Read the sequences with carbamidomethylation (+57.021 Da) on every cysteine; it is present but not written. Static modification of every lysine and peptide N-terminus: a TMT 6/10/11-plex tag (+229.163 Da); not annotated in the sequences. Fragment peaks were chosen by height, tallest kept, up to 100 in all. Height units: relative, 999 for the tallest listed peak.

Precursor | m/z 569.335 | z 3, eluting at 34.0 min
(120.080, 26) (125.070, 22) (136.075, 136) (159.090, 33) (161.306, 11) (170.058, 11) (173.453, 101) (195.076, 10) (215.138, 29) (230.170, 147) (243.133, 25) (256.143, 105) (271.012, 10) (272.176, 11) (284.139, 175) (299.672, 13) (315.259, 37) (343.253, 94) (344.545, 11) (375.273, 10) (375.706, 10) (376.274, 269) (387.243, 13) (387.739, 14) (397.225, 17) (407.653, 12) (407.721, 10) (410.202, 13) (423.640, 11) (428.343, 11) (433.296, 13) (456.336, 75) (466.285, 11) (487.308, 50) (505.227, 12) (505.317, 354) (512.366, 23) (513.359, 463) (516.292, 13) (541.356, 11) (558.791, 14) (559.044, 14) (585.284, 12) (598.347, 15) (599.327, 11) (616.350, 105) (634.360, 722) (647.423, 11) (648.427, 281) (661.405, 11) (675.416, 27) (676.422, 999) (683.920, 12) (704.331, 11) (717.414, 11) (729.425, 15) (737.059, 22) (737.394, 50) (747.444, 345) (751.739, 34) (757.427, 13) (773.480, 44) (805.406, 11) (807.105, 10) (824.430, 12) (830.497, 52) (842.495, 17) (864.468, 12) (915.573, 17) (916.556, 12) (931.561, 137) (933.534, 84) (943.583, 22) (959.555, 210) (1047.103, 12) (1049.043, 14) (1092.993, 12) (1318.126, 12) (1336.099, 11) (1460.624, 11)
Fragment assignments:
y1 +K: 376.274
y2 +E: 505.317
y3 +E: 634.360
y4 +I: 747.444
b1 +L: 343.253
b2 +L: 456.336
b3 +G: 513.359
b4 +Y: 676.422
b5 +P: 773.480
b6 +W: 959.555
y2-18: 487.308
y3-18: 616.350
y4-18: 729.425
a1: 315.259
a2: 428.343
a4: 648.427
a6: 931.561
int IE-28: 215.138
int IE: 243.133
int PW-28: 256.143
int PW: 284.139
int PWI: 397.225
Y immonium: 136.075
W immonium: 159.090
tag ion: 230.170
Suggested sequence: LLGYPWIEEK [0.99]
Mods: only the fixed ones | Molecular formula: C77[13C]8H130N14[15N]2O20 | Monoisotopic mass: 1704.9856 Da | Explained intensity: 83% | Bonds covered: 9 of 9 | Order taken from the database: none

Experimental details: The sample is from Arabidopsis thaliana. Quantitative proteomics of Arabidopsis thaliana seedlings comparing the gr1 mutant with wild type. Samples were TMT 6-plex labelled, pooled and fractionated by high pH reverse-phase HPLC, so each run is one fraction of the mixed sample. The sample: material: seedling. The proteins had been digested by trypsin. Fragmentation: HCD; instrument: Q Exactive.